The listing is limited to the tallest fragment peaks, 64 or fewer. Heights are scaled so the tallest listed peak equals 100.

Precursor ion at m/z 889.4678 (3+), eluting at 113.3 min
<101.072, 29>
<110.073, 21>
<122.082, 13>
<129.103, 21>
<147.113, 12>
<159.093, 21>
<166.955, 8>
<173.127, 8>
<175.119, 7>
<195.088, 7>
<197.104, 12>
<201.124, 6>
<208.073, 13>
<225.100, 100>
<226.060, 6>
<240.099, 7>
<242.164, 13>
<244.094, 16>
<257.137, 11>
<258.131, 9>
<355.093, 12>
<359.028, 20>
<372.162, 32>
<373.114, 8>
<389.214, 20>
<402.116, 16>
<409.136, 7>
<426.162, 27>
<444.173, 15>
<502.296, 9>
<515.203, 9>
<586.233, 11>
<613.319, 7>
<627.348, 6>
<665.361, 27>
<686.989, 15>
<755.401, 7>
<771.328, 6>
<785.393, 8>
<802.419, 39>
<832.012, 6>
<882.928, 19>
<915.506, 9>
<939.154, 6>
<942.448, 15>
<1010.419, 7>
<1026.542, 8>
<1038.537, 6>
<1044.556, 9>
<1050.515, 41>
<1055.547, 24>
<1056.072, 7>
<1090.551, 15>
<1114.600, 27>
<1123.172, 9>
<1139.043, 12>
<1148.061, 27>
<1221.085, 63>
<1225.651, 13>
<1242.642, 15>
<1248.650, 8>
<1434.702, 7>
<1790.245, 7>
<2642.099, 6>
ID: ENEALKQEIQQLQAQLHYLNQK
Certainty: almost certain, 99%
PTMs: none | Calculated monoisotopic mass: 2665.3824 Da | Error: -0.3 ppm | Explained intensity: 36% | Protein match: Uncharacterized protein (GSPATT00010783001, A0CUZ8) | Observed mass: 2665.382 Da
Ions assigned:
147.113,y1
389.214,y3
502.296,y4
665.361,y5
802.419,y6
915.506,y7
1114.600,y9
1242.642,y10
244.094,b2
444.173,b4
942.448,b8
1055.547,b9
129.103,y1-H2O
785.393,y6-NH3
1026.542,y8-NH3
1225.651,y10-NH3
613.319,y10-NH3++
426.162,b4-H2O
101.072,Q immonium
110.073,H immonium

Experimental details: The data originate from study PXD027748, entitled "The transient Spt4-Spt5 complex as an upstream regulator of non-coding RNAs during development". This one is from Paramecium tetraurelia. Experimental condition: material: whole-cell extract; time: beginning of sexual cycle (meiosis); medium: WGP medium, then starved; extract: anti-FLAG immunoprecipitate. Digestion was done with trypsin. Recorded on Q Exactive.